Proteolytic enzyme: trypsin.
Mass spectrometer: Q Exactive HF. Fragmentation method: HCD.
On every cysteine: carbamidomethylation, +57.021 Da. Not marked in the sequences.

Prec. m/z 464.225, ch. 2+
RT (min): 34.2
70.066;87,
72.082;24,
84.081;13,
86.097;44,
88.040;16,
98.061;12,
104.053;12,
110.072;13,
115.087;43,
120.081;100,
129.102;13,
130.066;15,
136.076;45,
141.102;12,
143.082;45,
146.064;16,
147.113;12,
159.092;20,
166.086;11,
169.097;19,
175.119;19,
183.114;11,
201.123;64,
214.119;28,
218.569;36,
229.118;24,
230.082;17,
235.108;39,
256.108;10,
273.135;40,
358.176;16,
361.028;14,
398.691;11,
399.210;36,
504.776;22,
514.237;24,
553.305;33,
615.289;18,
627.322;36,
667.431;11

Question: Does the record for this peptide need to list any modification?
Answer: No reportable modification.

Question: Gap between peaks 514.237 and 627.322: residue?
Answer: Measured gap 113.085 versus residue mass 113.084: a match to leucine or isoleucine (L/I).

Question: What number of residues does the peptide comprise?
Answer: Peptide length = 7 residues.

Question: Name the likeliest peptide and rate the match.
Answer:
#1 NWLDHSR (confidence 0.98)

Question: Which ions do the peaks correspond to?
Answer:
175.12,y1+
399.21,y3+
514.24,y4+
627.32,y5+
398.69,y6-NH3++
273.14,a2+
86.10,imm(L/I)
88.04,imm(D)
110.07,imm(H)
159.09,imm(W)

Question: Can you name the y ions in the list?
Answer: y1, y3, y4 and y5.